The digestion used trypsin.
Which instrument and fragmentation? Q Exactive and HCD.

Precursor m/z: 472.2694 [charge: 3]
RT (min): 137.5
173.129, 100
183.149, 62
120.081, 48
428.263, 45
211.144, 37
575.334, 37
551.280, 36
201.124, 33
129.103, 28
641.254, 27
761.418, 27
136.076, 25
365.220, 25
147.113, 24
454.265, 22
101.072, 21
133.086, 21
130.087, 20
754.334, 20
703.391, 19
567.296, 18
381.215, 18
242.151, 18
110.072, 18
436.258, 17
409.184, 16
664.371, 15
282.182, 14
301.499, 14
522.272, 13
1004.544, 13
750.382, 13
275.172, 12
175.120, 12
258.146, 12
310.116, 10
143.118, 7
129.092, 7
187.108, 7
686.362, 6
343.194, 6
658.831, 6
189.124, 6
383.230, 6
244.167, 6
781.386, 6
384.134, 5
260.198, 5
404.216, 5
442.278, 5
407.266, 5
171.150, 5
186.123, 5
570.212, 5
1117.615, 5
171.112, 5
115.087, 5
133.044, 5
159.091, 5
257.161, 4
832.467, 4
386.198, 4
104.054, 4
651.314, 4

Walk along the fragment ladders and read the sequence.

The precursor m/z of 472.2694 at charge 3+ translates to a neutral mass of 1413.786 Da.

y ladder as read from the C-terminus, with water plus a proton (19.018) as the base:
y1 147.113: +128.095 = K
y2 275.172: +128.059 = Q
y3 404.216: +129.044 = E
y4 551.280: +147.064 = F
y5 664.371: +113.091 = L/I
y6 761.418: +97.047 = P
y7 832.467: +71.049 = A
y9 1004.544: +172.077 = a gap consistent with A + T
y10 1117.615: +113.071 = L/I
From: last y ion; to: whole peptide (MH+); difference: 297.18 = a stretch that the mass alone does not identify

Result: <gap 297.18>L<gap 172.077>APLFEQK, incomplete where a mass is shown. I and L are not distinguished.

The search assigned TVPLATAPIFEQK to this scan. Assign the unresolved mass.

TVP accounts for the 297.18 gap (calc. 297.169).
AT accounts for the 172.077 gap (calc. 172.085).
The peptide's calculated mass is 1413.787 Da.

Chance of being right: 0.99
Identified fragments:
immonium Q 101.07
immonium F 120.08
y1-18 129.10
y1-17 130.09
y1 147.11
a2 173.13
b2 201.12
y2-18 257.16
y2-17 258.15
y2 275.17
internal PLA 282.18
y6^2 381.22
internal PLAT 383.23
y3-18 386.20
y3 404.22
internal PLATA 454.27
y4 551.28
y5 664.37
y6 761.42
y7 832.47
y9 1004.54
y10 1117.62